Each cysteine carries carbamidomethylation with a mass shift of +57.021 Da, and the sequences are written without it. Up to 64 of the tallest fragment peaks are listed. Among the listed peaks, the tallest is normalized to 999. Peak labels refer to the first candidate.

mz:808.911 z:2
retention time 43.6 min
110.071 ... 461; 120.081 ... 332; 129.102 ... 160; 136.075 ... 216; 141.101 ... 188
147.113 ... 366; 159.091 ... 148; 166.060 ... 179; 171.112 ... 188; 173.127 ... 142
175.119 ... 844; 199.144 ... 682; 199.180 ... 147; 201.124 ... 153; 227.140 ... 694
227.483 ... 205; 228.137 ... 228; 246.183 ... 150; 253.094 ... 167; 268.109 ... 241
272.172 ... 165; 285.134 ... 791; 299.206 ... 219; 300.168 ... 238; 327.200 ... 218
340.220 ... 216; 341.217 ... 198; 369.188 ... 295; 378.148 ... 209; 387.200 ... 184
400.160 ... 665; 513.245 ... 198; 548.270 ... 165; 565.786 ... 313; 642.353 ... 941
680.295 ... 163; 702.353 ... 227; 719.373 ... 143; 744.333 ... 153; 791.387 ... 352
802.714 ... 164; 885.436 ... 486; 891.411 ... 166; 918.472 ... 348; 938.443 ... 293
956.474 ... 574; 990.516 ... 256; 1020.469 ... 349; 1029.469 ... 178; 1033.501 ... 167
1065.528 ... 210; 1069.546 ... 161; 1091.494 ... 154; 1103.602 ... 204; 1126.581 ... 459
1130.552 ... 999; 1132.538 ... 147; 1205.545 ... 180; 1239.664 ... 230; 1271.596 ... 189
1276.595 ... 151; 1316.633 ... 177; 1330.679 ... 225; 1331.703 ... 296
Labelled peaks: 175.119 is y1, 378.148 is b3, 642.353 is y5, 885.436 is y8, 956.474 is y9, 1069.546 is y10, 1126.581 is y11, 1239.664 is y12
Candidate: VMM[+15.9949]LGLAGADPEQLR
Reliability: fair
Other possibilities: VM[+15.9949]MLGLAGADPEQLR (speculative)
Localization is not certain.
Source protein: Collagen alpha-1(VII) chain (COL7A1, A0AAA9TK71)
Residues: 1184-1198
Protein's organism: Bos taurus

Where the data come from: Taxonomy: Bos taurus. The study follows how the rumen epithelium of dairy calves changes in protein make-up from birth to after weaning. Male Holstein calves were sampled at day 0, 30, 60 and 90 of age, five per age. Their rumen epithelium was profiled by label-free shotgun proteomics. Sample conditions: strain: Holstein; material: rumen epithelium. Proteolysis was carried out with trypsin. Note that the data were acquired on Q Exactive HF with HCD fragmentation.